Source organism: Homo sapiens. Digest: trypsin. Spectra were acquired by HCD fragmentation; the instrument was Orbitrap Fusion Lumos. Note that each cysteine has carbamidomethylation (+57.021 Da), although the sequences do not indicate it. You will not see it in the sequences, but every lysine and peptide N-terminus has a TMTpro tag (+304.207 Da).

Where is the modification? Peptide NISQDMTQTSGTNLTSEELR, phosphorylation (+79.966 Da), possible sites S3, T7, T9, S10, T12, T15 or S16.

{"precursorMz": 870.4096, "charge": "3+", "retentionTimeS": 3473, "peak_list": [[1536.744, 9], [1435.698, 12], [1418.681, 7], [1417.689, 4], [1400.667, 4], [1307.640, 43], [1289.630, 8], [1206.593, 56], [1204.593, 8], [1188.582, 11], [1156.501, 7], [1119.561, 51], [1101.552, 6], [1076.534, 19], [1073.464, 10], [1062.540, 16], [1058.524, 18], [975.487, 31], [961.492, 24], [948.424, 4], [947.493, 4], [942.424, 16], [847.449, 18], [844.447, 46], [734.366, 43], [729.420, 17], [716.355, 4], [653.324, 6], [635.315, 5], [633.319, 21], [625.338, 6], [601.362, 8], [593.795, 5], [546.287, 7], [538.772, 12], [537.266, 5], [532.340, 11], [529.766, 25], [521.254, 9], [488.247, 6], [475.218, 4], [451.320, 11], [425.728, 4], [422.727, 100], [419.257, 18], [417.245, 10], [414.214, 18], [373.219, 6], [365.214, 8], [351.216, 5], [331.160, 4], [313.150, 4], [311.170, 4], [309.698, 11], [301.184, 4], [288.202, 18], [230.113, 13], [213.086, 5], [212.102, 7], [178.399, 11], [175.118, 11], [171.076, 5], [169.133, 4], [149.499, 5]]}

site: S3 | peptide: NIS[Phospho]QDMTQTSGTNLTSEELR. The fragment evidence, b5 at 942.424, b6 at 1073.464 and y14 at 1536.744, agrees with S3 but not with T7. For b5 at 942.424, y12 at 1307.640 and y13 at 1435.698, S3 gives a match and placement on T9 gives none. Take b5 at 942.424, y11 at 1206.593 and y12 at 1307.640: this evidence fits S3 and not S10.

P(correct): 0.99
Ions assigned:
175.118,y1
212.102,int. TQ-H2O
230.113,int. TQ
288.202,y2
313.150,int. TQT-H2O
331.160,int. TQT
417.245,y3
419.257,b1
532.340,b2
546.287,y4
601.362,b3-H3PO4
633.319,y5
716.355,y6-H2O
729.420,b4-H3PO4
734.366,y6
844.447,b5-H3PO4
847.449,y7
942.424,b5
961.492,y8
975.487,b6-H3PO4
1062.540,y9
1073.464,b6
1076.534,b7-H3PO4
1101.552,y10-H2O
1119.561,y10
1156.501,b7-H2O
1188.582,y11-H2O
1204.593,b8-H3PO4
1206.593,y11
1289.630,y12-H2O
1307.640,y12
1417.689,y13-H2O
1418.681,y13-NH3
1435.698,y13
1536.744,y14